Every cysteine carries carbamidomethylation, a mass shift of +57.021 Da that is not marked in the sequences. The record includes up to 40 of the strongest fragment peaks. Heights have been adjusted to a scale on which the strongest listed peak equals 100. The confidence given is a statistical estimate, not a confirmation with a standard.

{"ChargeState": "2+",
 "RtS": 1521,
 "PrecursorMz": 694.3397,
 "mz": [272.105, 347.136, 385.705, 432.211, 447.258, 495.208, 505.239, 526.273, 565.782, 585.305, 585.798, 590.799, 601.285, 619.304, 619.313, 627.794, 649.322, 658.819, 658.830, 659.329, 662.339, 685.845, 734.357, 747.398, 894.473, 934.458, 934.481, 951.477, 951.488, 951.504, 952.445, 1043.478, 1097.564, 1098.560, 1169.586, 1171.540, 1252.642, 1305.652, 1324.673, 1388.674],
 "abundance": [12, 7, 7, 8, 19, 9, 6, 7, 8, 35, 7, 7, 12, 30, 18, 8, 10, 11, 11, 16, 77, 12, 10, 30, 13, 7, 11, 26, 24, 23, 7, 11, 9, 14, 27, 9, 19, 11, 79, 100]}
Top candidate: AM[Oxidation]AFGFKGDTQAK
Estimated probability: 0.99
Other contenders: none
Modified residues: oxidation on M2; Formula: C61H94N16O19S; Monoisotopic mass: 1386.6602 Da; Precursor error: +3.4 ppm; Share of listed intensity explained: 40%; Bond coverage: 8 of 12; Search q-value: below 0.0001; Measured neutral mass: 1386.665 Da
Explained peaks: {"662.339": "p-CH4SO 2+", "585.305": "y11 2+", "619.304": "y6", "747.398": "y7", "1169.586": "y11", "951.488": "y9", "447.258": "y4", "1098.560": "y10", "894.473": "y8", "601.285": "y6-H2O", "272.105": "b3-H2O", "658.819": "y12 2+", "934.458": "y9-NH3"}

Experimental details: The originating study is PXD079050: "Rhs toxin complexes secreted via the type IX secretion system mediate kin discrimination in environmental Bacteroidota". The sample under study is from Chryseobacterium nematophagum. Experimental condition: material: culture supernatant (secreted proteins); time: overnight culture; extract: TCA precipitation. Proteins were cut into peptides with trypsin. Spectrometer: timsTOF HT.